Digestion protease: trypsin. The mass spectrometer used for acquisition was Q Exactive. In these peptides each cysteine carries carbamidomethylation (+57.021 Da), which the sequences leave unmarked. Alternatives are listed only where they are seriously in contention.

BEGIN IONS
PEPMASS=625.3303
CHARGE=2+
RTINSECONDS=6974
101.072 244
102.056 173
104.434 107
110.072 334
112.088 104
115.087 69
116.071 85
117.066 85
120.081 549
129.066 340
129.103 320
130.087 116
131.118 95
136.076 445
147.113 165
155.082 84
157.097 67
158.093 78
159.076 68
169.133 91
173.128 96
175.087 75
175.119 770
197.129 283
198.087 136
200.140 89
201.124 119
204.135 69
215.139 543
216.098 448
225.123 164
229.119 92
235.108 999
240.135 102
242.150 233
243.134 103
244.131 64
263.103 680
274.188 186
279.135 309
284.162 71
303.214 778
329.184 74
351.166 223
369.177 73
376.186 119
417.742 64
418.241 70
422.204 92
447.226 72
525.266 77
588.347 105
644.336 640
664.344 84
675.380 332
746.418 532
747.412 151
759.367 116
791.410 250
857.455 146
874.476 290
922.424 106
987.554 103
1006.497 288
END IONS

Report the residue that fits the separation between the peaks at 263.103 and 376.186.
The match is leucine or isoleucine (L/I): gap 113.083, residue mass 113.084.

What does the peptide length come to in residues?
11 amino acid residues.

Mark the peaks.
m/z 175.119: y1
m/z 303.214: y2
m/z 418.241: y3
m/z 588.347: y5
m/z 675.380: y6
m/z 746.418: y7
m/z 874.476: y8
m/z 987.554: y9
m/z 263.103: b2
m/z 376.186: b3
m/z 158.093: y1-NH3
m/z 329.184: y6-H2O^2
m/z 857.455: y8-NH3
m/z 235.108: a2
m/z 159.076: internal AS
m/z 198.087: internal ASG-H2O
m/z 201.124: internal LD-CO
m/z 216.098: internal ASG
m/z 229.119: internal LD
m/z 242.150: internal LQ
m/z 244.131: internal DK
m/z 101.072: imm Q
m/z 112.088: imm R-NH3
m/z 120.081: imm F

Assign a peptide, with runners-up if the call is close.
DFLQASGLDKR
Confidence in the match: confident

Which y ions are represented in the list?
y1, y2, y3, y5, y6, y7, y8 and y9.

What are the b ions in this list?
b2 and b3.

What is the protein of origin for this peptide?
Phosphoenolpyruvate synthase (ppsA, A0ABR4RGW5), residues 52 to 62.